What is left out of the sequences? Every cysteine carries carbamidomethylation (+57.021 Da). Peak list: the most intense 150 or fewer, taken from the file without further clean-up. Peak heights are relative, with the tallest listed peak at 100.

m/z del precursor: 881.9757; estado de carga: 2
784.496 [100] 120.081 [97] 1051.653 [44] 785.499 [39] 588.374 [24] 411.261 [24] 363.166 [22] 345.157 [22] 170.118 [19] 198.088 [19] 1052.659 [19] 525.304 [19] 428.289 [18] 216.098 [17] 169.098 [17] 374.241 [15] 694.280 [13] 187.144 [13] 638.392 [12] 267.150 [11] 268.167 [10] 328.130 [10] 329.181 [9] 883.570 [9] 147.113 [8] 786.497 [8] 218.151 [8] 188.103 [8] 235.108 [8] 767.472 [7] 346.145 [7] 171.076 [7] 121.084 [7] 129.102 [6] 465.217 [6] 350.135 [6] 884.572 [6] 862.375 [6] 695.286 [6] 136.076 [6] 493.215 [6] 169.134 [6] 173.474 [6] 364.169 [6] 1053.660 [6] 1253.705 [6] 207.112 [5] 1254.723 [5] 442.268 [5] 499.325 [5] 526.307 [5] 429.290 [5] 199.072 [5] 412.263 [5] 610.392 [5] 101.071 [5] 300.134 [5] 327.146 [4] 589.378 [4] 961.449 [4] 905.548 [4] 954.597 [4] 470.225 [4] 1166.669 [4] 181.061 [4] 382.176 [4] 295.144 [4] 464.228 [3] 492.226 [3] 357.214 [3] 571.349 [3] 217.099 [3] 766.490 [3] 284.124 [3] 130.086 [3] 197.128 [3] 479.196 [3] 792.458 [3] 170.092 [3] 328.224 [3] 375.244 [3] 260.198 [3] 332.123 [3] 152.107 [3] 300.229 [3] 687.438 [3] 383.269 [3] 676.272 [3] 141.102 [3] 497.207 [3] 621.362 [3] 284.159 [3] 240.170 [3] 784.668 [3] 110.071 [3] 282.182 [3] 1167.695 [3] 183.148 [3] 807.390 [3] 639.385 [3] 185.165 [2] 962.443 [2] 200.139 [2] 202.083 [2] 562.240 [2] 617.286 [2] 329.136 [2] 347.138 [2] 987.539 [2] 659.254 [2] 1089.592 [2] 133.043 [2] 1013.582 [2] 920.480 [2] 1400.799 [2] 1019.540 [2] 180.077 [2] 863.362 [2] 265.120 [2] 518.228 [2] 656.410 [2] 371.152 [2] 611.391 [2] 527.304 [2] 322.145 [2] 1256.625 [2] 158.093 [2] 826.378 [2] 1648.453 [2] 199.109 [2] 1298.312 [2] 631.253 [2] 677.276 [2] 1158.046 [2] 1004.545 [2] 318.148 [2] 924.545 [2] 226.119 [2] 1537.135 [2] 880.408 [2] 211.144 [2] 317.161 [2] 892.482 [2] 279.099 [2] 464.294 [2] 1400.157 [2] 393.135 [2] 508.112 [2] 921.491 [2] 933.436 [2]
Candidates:
1) QSFFSDPAVPVK[hydroxyisobutyryl]NLK [0.90]
PTMs: hydroxyisobutyrylation on K12
Monoisotopic mass: 1761.9301 Da
Mass error: +3.8 ppm
Backbone bonds with an ion: 12 of 14
Source protein: Gamma-aminobutyric acid type B receptor subunit 1 (Gabbr1, Q9WV18)
Residues: 340-354
Taxon: Mus musculus
Order not fixed by the main ion series: Q1-S2, A8-V9
Ions assigned: 784.496: y6, 120.081: immonium F, 1051.653: y9, 785.499: y6 13C, 588.374: y4, 411.261: int PVK[hydroxyisobutyryl], 363.166: b3, 345.157: b3-H2O, 198.088: b2-H2O, 1052.659: y9 13C, 525.304: int PVK[hydroxyisobutyryl]N, 216.098: b2, 169.098: int PA, 374.241: y3, 694.280: b6-H2O, 638.392: int PVK[hydroxyisobutyryl]NL, 267.150: int FF-CO, 268.167: int PAV, 329.181: int K[hydroxyisobutyryl]N, 147.113: y1, 786.497: y6 13C2, 188.103: a2, 235.108: int SF, 767.472: y6-NH3, 346.145: b3-NH3, 121.084: immonium F 13C, 129.102: y1-H2O, 350.135: int FSD, 862.375: b8-H2O, 695.286: b6-H2O 13C, 493.215: b4-NH3, 169.134: int VP-CO, 364.169: b3 13C, 1053.660: y9 13C2, 1253.705: y11, 207.112: int SF-CO, 442.268: int K[hydroxyisobutyryl]NL, 526.307: int PVK[hydroxyisobutyryl]N 13C, 199.072: b2-NH3, 412.263: int PVK[hydroxyisobutyryl] 13C, 101.071: a1, 589.378: y4 13C, 961.449: b9-H2O, 954.597: y8, 1166.669: y10, 382.176: int SFF, 295.144: int FF, 492.226: b4-H2O, 357.214: y3-NH3, 571.349: y4-NH3, 217.099: int SF-H2O, 284.124: int DPA, 130.086: y1-NH3, 197.128: int VP, 375.244: y3 13C, 260.198: y2, 332.123: int FSD-H2O, 687.438: y5, 141.102: int PA-CO, 497.207: int FFSD, 1400.799: y12, 863.362: b8-NH3

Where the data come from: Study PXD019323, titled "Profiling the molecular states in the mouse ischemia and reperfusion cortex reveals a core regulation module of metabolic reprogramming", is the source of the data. Origin (species): Mus musculus. Proteolysis: trypsin. Fragmentation was carried out by HCD, with Q Exactive Plus as the instrument.